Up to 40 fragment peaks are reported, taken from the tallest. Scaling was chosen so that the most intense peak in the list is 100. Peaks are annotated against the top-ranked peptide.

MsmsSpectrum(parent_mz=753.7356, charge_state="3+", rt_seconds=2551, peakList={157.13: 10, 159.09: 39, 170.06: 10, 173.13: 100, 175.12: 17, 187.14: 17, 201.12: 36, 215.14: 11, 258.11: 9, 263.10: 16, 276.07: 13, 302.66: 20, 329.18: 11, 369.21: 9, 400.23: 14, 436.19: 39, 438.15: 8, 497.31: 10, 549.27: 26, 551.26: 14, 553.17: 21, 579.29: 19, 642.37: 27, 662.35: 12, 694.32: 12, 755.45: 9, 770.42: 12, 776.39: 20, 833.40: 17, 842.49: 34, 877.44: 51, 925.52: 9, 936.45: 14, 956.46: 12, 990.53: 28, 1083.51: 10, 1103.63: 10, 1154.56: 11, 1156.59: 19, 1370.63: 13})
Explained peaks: 173.13 [a2] | 187.14 [int(IT-CO)] | 201.12 [b2] | 215.14 [int(IT)] | 258.11 [int(EQ)] | 329.18 [int(ITN)] | 369.21 [int(PTVA)] | 436.19 [y3] | 549.27 [y4] | 662.35 [y5] | 776.39 [y6] | 877.44 [y7] | 990.53 [y8] | 1103.63 [y9] | 1156.59 [b11]
Peptide: SISDEQKPTVAIITNLLC(+57.02)EK (probable, 90%)
PTMs: carbamidomethylation on C18
Elemental formula: C97H167N25O34S
Calculated monoisotopic mass: 2258.1828 Da
Mass error: +1.0 ppm
Share of listed intensity explained: 50%
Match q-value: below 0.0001
From protein: Expressed conserved protein (EmuJ_000104200, A0A087VYK5)
Location: 250-269
Neutral mass: 2258.185 Da

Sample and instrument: The origin of the sample is Echinococcus multilocularis. The study characterises the proteome of in vitro grown Echinococcus multilocularis metacestodes, comparing vesicle tissue, vesicle fluid and conditioned culture medium, plus vesicle fluid from infected mice, and uses targeted proteomics to follow uptake of HA-tagged antigen B subunits. Sample conditions: material: metacestode vesicle tissue; method: nanoLC C18, Q Exactive, data-dependent label-free. Peptides were produced with trypsin as the protease. Peptide fragmentation: HCD.